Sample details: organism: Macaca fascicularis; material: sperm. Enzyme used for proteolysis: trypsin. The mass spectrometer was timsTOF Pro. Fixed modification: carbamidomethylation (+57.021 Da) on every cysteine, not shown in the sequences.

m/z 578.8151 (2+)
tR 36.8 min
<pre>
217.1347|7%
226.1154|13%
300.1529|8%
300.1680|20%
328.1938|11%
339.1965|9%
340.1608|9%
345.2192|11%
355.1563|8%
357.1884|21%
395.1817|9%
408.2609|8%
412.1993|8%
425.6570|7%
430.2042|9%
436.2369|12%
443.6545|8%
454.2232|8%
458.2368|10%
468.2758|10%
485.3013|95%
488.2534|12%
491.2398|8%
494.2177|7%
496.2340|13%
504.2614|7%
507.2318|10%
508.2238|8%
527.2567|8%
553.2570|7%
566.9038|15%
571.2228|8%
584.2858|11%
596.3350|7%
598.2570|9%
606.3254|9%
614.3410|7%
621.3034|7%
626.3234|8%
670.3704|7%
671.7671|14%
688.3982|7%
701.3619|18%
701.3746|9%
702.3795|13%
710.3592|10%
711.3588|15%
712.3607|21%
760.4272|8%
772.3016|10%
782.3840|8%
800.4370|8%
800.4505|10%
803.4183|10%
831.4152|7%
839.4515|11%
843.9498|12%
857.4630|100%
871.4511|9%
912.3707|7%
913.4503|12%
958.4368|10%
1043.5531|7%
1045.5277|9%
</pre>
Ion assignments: 485.3013 -> y_4, 614.3410 -> y_5, 701.3746 -> y_6, 800.4505 -> y_7, 857.4630 -> y_8, 1043.5531 -> y_9, 300.1680 -> b_2, 357.1884 -> b_3, 468.2758 -> y_4-NH3, 596.3350 -> y_5-H2O, 839.4515 -> y_8-H2O, 339.1965 -> internal-PQI, 355.1563 -> internal-EPQ, 430.2042 -> internal-WGVS
Best candidate: IWGVSEPQIK (almost certain, 99%)
Mods: none | Calculated mass: 1155.6288 Da | Precursor error: -11.4 ppm | Observed mass: 1155.616 Da | Order not fixed by the main ion series: P7-K10